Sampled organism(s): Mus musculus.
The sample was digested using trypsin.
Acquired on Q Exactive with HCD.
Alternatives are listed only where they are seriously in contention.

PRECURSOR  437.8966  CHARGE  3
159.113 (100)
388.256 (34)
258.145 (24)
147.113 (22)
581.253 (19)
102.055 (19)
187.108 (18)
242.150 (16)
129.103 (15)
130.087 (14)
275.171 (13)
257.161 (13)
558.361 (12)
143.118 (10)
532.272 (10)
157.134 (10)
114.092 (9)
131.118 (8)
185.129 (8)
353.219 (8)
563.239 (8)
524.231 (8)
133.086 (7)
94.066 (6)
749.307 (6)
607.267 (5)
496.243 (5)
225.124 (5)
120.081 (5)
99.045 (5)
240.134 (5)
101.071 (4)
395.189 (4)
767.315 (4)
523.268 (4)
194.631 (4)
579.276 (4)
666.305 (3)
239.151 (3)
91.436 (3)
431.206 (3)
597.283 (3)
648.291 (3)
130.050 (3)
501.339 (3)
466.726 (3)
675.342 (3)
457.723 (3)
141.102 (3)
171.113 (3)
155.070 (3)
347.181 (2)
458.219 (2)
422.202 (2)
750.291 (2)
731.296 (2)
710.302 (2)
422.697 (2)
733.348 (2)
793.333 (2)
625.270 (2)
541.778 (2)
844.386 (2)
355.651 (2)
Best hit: SVLAETEGILQK with an aluminium ion in place of three protons (+23.958 Da) (unlocalised)
Match probability: 0.90
Neutral mass: 1310.668 Da
Annotated peaks:
ion	m/z
imm(Q)	101.07
imm(E)	102.06
y1-H2O+	129.10
y1-NH3+	130.09
int(GI-CO)	143.12
y1+	147.11
int(LA-CO)	157.13
a2+	159.11
int(GI)	171.11
int(LA)	185.13
b2+	187.11
y3++	194.63
int(LQ)	242.15
y2-H2O+	257.16
y2-NH3+	258.15
y2+	275.17
b4-H2O+	353.22
y3+	388.26
y4+	501.34
b5+	524.23
y5+	558.36
b6-H2O+	607.27
b8-H2O+	793.33